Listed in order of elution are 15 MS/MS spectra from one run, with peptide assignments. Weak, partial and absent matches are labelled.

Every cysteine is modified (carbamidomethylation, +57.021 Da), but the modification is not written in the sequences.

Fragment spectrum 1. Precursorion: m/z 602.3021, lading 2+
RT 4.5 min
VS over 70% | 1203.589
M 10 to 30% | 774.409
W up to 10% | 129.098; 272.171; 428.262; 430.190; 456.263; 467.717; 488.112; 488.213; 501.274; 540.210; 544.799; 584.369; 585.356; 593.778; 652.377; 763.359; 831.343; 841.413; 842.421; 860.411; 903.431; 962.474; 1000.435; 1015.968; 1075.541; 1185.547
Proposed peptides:
1) DGKESSVQTPR: 90%
Modifications: none | Mass error: +0.4 ppm | Backbone bonds with an ion: 3 of 10 | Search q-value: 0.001
Labelled peaks:
* 272.171 = y2
* 501.274 = y4
* 774.409 = y7
* 430.190 = b4
* 593.778 = prec-NH3²⁺
* 1203.589 = prec

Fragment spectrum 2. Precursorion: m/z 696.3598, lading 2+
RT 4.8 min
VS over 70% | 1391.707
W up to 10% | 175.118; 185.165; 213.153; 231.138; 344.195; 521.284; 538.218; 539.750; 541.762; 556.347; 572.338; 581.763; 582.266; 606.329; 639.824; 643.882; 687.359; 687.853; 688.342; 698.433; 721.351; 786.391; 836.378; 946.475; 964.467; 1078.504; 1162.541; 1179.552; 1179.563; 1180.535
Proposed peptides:
1) IVTNKDDSGSVTR: 99%
Modifications: none | Mass error: -0.1 ppm | Backbone bonds with an ion: 8 of 12 | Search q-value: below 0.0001
Labelled peaks:
* 175.118 = y1
* 606.329 = y6
* 721.351 = y7
* 836.378 = y8
* 964.467 = y9
* 1078.504 = y10
* 539.750 = y10²⁺
* 1179.563 = y11
* 639.824 = y12²⁺
* 556.347 = b5
* 786.391 = b7
* 946.475 = y9-H2O
* 1162.541 = y11-NH3
* 581.763 = y11-NH3²⁺
* 185.165 = a2
* 687.359 = prec-H2O²⁺
* 687.853 = prec-NH3²⁺
* 1391.707 = prec
* 344.195 = int TNK

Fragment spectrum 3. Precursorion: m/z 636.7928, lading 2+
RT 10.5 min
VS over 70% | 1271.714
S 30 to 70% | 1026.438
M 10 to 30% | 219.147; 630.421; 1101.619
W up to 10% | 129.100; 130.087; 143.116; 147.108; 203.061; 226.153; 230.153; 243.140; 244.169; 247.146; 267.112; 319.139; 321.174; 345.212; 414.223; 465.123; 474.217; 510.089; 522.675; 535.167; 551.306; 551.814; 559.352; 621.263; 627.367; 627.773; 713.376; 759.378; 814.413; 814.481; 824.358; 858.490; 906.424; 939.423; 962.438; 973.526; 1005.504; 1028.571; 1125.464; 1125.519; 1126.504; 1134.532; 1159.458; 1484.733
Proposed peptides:
1) FVSDM(ox)DAGLSSK: 90%
Modifications: oxidation on M5 | Mass error: +0.5 ppm | Backbone bonds with an ion: 4 of 11 | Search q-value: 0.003
Labelled peaks:
* 321.174 = y3
* 939.423 = y9
* 1026.438 = y10
* 1125.519 = y11
* 247.146 = b2
* 130.087 = y1-NH3
* 219.147 = a2

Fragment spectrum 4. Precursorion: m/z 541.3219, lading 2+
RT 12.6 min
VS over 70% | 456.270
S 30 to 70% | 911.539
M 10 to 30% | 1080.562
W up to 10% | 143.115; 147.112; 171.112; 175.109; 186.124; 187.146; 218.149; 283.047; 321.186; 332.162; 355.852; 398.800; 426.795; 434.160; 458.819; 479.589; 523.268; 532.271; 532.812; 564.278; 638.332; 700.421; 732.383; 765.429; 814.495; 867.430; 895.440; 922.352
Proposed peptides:
1) AVPNQQLLAK: 98%
Modifications: none | Mass error: +0.1 ppm | Backbone bonds with an ion: 5 of 9 | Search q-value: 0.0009
Labelled peaks:
* 147.112 = y1
* 218.149 = y2
* 700.421 = y6
* 911.539 = y8
* 456.270 = y8²⁺
* 171.112 = b2
* 638.332 = b6
* 532.812 = prec-NH3²⁺

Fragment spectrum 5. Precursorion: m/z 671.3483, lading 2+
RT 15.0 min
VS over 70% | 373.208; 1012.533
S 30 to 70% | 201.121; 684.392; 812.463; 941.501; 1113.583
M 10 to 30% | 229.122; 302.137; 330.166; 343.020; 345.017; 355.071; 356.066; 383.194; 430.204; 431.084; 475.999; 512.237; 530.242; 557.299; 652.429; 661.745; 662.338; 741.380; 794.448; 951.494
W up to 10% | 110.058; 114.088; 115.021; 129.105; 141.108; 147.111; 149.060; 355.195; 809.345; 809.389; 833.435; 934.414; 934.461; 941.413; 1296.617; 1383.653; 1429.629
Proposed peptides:
1) DITAEQPTLPEK: 99%
Modifications: none | Mass error: -0.2 ppm | Backbone bonds with an ion: 7 of 11 | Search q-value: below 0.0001
Labelled peaks:
* 147.111 = y1
* 373.208 = y3
* 684.392 = y6
* 812.463 = y7
* 941.501 = y8
* 1012.533 = y9
* 1113.583 = y10
* 557.299 = y10²⁺
* 229.122 = b2
* 330.166 = b3
* 530.242 = b5
* 355.195 = y3-H2O
* 794.448 = y7-H2O
* 383.194 = b4-H2O
* 512.237 = b5-H2O
* 951.494 = b9-H2O
* 201.121 = a2
* 662.338 = prec-H2O²⁺
* 302.137 = int TAE

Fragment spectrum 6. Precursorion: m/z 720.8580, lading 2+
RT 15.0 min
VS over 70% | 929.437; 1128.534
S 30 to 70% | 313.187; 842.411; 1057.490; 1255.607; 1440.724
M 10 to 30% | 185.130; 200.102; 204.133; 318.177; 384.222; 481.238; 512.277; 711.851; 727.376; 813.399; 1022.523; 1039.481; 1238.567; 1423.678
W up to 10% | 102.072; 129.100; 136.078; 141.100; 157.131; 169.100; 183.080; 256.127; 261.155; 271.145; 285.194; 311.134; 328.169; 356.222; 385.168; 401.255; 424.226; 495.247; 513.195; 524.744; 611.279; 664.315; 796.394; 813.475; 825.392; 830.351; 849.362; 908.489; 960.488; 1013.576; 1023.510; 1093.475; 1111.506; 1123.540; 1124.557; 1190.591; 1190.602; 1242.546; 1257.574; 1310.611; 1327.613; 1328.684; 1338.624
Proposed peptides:
1) LAQAQSDVFYGGGK: 99%
Modifications: none | Mass error: -2.1 ppm | Backbone bonds with an ion: 12 of 13 | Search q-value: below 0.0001
Labelled peaks:
* 204.133 = y2
* 261.155 = y3
* 318.177 = y4
* 481.238 = y5
* 727.376 = y7
* 842.411 = y8
* 929.437 = y9
* 1057.490 = y10
* 1128.534 = y11
* 1327.613 = y13
* 664.315 = y13²⁺
* 185.130 = b2
* 313.187 = b3
* 384.222 = b4
* 512.277 = b5
* 813.399 = b8
* 960.488 = b9
* 1123.540 = b10
* 611.279 = y6-NH3
* 1039.481 = y10-H2O
* 1111.506 = y11-NH3
* 1238.567 = y12-H2O
* 1310.611 = y13-NH3
* 495.247 = b5-NH3
* 796.394 = b8-NH3
* 157.131 = a2
* 285.194 = a3
* 711.851 = prec-H2O²⁺
* 200.102 = int AQ
* 136.078 = imm. Y

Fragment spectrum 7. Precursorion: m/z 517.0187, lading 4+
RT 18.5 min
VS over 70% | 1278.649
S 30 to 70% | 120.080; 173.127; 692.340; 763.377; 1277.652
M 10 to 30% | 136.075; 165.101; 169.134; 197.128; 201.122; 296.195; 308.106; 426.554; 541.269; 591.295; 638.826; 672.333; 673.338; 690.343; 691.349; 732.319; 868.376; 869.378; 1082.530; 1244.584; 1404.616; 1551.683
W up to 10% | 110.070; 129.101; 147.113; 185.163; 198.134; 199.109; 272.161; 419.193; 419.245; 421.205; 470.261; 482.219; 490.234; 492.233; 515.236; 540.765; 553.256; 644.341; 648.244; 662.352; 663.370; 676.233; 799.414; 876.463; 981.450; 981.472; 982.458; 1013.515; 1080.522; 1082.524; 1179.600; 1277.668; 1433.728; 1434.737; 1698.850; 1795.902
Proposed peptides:
1) SIAPTYGVPVVLHTDHCAK: 99%
Modifications: only the fixed ones | Mass error: -0.3 ppm | Backbone bonds with an ion: 11 of 18 | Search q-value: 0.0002
Labelled peaks:
* 147.113 = y1
* 515.236 = y4
* 868.376 = y7
* 981.450 = y8
* 1080.522 = y9
* 540.765 = y9²⁺
* 1179.600 = y10
* 638.826 = y11²⁺
* 201.122 = b2
* 272.161 = b3
* 470.261 = b5
* 690.343 = b7
* 129.101 = y1-H2O
* 482.219 = y8-H2O²⁺
* 672.333 = b7-H2O
* 173.127 = a2
* 662.352 = a7
* 296.195 = int VPV
* 419.193 = int PTYG
* 421.205 = int TYGV
* 110.070 = imm. H
* 136.075 = imm. Y
Likely interfering peptide: FCACHLATGDMLR [z=3] - b2 308.106, y3 419.245, y5 591.295, b5 676.233, y6 692.340, y7 763.377, y8 876.463, y9 1013.515, y11 1244.584, y12 1404.616

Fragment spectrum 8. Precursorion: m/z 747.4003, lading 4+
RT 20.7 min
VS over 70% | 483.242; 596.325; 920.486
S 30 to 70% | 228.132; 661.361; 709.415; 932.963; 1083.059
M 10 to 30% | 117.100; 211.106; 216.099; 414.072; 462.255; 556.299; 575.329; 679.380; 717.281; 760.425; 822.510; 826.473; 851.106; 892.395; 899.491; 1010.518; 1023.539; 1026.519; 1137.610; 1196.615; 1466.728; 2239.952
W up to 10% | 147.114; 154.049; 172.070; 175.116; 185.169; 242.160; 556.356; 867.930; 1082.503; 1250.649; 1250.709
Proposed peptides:
1) VQPLHNVYGEIEGEKKDEVIIIGNHR: 90%
Modifications: none | Mass error: +1.6 ppm | Backbone bonds with an ion: 8 of 25 | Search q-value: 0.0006
Labelled peaks:
* 175.116 = y1
* 483.242 = y4
* 596.325 = y5
* 709.415 = y6
* 822.510 = y7
* 920.486 = y24³⁺
* 228.132 = b2
* 575.329 = b5
* 1250.649 = b11
* 1083.059 = b19²⁺
* 211.106 = b2-NH3
* 172.070 = int GN

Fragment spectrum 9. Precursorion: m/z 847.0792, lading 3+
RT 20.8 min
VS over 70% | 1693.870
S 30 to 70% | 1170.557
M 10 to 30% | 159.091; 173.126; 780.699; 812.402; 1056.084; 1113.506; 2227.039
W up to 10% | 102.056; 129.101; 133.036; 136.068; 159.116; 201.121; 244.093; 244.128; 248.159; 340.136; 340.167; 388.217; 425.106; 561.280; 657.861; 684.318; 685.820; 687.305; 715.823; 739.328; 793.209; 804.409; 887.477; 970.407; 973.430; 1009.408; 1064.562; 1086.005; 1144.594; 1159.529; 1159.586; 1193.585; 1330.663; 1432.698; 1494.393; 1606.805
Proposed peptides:
1) SILGDDYESKTHEFIAATPSETK: 90%
Modifications: none | Mass error: +1.3 ppm | Backbone bonds with an ion: 8 of 22 | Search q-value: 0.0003
Labelled peaks:
* 248.159 = y2
* 561.280 = y5
* 804.409 = y8
* 1064.562 = y10
* 1193.585 = y11
* 1330.663 = y12
* 1113.506 = y20²⁺
* 201.121 = b2
* 129.101 = y1-H2O
* 173.126 = a2

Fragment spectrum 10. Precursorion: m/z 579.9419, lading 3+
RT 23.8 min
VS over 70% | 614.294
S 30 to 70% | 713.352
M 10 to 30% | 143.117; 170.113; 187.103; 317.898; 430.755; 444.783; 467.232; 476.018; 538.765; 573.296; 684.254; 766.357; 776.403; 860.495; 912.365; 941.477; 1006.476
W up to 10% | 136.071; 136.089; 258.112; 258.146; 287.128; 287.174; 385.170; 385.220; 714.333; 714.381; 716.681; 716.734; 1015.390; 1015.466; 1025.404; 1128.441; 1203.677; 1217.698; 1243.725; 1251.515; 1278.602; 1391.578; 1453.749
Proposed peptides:
1) HTDGESGIDIVFYER: 90%
Modifications: none | Mass error: +1.9 ppm | Backbone bonds with an ion: 6 of 14 | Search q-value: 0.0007
Labelled peaks:
* 467.232 = y3
* 614.294 = y4
* 713.352 = y5
* 941.477 = y7
* 684.254 = b7
* 912.365 = b9
* 258.146 = int SGI

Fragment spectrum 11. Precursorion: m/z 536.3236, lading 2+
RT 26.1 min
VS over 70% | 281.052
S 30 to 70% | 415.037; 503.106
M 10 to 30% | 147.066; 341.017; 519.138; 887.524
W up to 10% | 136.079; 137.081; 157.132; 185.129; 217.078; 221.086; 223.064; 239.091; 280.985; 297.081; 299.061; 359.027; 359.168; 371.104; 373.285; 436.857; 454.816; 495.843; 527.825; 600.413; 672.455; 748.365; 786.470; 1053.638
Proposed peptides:
1) AITDAINLIK: 90%
Modifications: none | Mass error: -0.9 ppm | Backbone bonds with an ion: 4 of 9 | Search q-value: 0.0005
Labelled peaks:
* 373.285 = y3
* 600.413 = y5
* 786.470 = y7
* 887.524 = y8
* 185.129 = b2
* 157.132 = a2

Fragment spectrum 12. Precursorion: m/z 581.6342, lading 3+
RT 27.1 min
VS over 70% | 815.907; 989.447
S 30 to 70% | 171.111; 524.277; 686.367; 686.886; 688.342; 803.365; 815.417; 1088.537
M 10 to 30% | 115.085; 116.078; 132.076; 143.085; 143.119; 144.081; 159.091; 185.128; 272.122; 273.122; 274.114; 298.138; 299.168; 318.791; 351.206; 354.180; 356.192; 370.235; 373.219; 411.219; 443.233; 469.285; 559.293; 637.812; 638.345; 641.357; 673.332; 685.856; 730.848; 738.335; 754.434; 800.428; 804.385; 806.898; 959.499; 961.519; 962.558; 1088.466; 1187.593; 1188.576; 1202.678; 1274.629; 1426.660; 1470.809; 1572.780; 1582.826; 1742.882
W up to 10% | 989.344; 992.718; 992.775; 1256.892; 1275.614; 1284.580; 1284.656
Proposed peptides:
1) IGLNASVVWDEAHFGK: 99%
Modifications: none | Mass error: +1.1 ppm | Backbone bonds with an ion: 11 of 15 | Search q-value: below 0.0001
Labelled peaks:
* 351.206 = y3
* 559.293 = y5
* 688.342 = y6
* 803.365 = y7
* 989.447 = y8
* 1088.537 = y9
* 1187.593 = y10
* 1274.629 = y11
* 637.812 = y11²⁺
* 673.332 = y12²⁺
* 1572.780 = y14
* 815.417 = y15²⁺
* 171.111 = b2
* 469.285 = b5
* 754.434 = b8
* 806.898 = y15-NH3²⁺
* 638.345 = b7-NH3
* 143.119 = a2
* 1742.882 = prec
* 273.122 = int NAS
* 356.192 = int GLNA
* 159.091 = imm. W

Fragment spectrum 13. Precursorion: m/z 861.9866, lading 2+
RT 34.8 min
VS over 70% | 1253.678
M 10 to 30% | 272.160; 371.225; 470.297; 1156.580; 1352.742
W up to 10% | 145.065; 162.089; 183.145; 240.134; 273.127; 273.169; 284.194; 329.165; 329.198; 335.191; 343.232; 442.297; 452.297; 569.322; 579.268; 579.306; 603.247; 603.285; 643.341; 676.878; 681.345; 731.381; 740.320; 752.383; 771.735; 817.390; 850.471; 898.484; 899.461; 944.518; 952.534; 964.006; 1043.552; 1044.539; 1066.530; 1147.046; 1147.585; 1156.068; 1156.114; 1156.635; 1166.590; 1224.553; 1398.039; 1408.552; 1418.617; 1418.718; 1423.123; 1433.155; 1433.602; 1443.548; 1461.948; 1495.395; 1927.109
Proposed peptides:
1) VSALVPLIAESYGIYK: 90%
Modifications: none | Mass error: -1.0 ppm | Backbone bonds with an ion: 5 of 15 | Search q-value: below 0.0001
Labelled peaks:
* 643.341 = y5
* 1043.552 = y9
* 1156.635 = y10
* 1253.678 = y11
* 1352.742 = y12
* 676.878 = y12²⁺
* 371.225 = b4
* 470.297 = b5
* 240.134 = b3-H2O
* 343.232 = a4
* 272.160 = int SAL

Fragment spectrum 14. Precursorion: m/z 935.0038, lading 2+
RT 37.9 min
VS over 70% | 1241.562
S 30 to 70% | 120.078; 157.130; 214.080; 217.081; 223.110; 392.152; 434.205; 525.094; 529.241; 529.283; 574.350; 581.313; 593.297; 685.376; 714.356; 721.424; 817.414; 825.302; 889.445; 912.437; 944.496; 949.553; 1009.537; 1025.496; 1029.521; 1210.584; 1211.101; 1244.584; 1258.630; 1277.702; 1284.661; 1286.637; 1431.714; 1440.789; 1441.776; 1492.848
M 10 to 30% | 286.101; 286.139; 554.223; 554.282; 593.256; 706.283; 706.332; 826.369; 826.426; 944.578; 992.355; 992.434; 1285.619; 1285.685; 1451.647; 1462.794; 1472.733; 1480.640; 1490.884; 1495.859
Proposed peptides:
1) VDLTYGSALDIFGGTLVK: 90%
Modifications: none | Mass error: -0.0 ppm | Backbone bonds with an ion: 5 of 17 | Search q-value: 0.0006
Labelled peaks:
* 574.350 = y6
* 721.424 = y7
* 949.553 = y9
* 1277.702 = y13
* 1440.789 = y14
* 120.078 = imm. F

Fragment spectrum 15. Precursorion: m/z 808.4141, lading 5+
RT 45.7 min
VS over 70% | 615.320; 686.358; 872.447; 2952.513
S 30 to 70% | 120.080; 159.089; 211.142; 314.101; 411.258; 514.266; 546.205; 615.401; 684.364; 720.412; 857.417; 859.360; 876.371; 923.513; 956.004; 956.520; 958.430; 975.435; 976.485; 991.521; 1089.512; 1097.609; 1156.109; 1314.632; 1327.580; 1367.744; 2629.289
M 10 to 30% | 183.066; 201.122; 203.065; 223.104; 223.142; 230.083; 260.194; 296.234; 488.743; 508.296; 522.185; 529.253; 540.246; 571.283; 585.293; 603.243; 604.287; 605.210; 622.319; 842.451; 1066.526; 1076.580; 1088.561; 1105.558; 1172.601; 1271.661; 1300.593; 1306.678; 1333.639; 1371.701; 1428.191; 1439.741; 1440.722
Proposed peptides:
1) FGDPETQTVLPLLSDDTDLAQVMLAAAEHRLDSVELK: 60%
Labelled peaks:
* 260.194 = y2
* 1367.744 = y12
* 684.364 = y12²⁺
* 1088.561 = y30³⁺
* 546.205 = b5
* 876.371 = b8
* 975.435 = b9
* 859.360 = b8-NH3
* 958.430 = b9-NH3
* 120.080 = imm. F
Likely interfering peptide: GGDEYVEFPYGLLIWATGNAPR [z=3] - y5 514.266, y6 615.320, y7 686.358, b12 1327.580

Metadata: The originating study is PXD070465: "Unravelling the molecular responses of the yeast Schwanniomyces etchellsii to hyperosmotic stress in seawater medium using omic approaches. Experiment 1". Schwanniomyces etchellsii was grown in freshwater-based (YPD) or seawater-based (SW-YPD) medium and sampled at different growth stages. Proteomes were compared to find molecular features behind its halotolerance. Sample conditions: organism: Schwanniomyces etchellsii; strain: CECT 11406; material: yeast cells. Cleavage enzyme: trypsin. Instrument for these spectra: TripleTOF 6600+.